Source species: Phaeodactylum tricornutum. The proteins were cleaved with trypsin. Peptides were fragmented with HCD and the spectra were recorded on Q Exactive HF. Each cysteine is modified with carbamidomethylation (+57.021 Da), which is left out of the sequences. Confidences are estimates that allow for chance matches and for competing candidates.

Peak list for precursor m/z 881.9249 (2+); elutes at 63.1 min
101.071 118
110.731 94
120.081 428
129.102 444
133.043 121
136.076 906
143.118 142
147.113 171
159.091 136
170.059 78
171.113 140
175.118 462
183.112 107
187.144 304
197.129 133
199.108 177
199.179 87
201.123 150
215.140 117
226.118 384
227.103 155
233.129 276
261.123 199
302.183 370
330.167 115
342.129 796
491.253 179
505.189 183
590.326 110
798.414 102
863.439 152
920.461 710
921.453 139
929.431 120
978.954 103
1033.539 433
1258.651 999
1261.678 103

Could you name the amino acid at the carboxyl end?
The residue is arginine (R).

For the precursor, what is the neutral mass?
1761.835 Da, where the mass equals 2 times (m/z − 1.00728).

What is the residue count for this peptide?
It contains 15 residues.

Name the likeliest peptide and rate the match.
YPEDPQLGSWVSTQR, probability 0.99

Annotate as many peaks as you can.
101.07 Imm-Q, 136.08 Imm-Y, 143.12 int(LG-CO), 159.09 Imm-W, 171.11 int(LG), 175.12 y1, 199.11 int(PE-CO), 226.12 int(PQ), 227.10 int(PE), 233.13 a2, 261.12 b2, 342.13 int(PED), 491.25 y4, 505.19 b4, 590.33 y5, 863.44 y7, 920.46 y8, 1033.54 y9, 1258.65 y11

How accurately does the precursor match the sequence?
Calc. m/z 881.9234, error +1.7 ppm.

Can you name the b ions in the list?
b2 and b4.

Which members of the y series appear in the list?
y1, y4, y5, y7, y8, y9 and y11.